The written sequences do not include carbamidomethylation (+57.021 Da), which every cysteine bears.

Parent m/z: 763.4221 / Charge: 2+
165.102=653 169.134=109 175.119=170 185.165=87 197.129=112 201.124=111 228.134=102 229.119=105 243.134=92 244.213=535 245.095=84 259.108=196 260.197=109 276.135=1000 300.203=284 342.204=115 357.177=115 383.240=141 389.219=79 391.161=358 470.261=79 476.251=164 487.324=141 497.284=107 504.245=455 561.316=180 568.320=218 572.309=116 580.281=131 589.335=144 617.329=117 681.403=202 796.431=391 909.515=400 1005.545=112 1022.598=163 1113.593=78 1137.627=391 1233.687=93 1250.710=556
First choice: FQLDLIDIANHVK
Match probability: 99%
Calculated monoisotopic mass: 1524.8300 Da; Mass error: -0.2 ppm; Intensity explained: 61%; Cleavages seen: 9 of 12
Ions assigned:
165.102=653(?) 169.134=109(?) 175.119=170(?) 185.165=87(?) 197.129=112(?) 201.124=111(int(LD-CO)) 228.134=102(?) 229.119=105(int(LD)) 243.134=92(?) 244.213=535(?) 245.095=84(?) 259.108=196(b2-NH3) 260.197=109(?) 276.135=1000(b2) 300.203=284(?) 342.204=115(int(LDL)) 357.177=115(int(QLD)) 383.240=141(y3) 389.219=79(b3) 391.161=358(?) 470.261=79(int(QLDL)) 476.251=164(a4) 487.324=141(?) 497.284=107(y4) 504.245=455(b4) 561.316=180(?) 568.320=218(y5) 572.309=116(?) 580.281=131(?) 589.335=144(a5) 617.329=117(b5) 681.403=202(y6) 796.431=391(y7) 909.515=400(y8) 1005.545=112(?) 1022.598=163(y9) 1113.593=78(?) 1137.627=391(y10) 1233.687=93(y11-NH3) 1250.710=556(y11)

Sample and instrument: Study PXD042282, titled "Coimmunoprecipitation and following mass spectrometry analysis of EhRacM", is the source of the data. The sample analysed here came from Entamoeba histolytica HM-1:IMSS. Conditions of this sample: strain: HM-1:IMSS; material: trophozoites; genotype: HA-EhRacM overexpression; treatment: DSP crosslinking; medium: BIS medium; extract: anti-HA co-immunoprecipitation eluate. Enzyme used for proteolysis: trypsin. These spectra were measured on Orbitrap Fusion Lumos.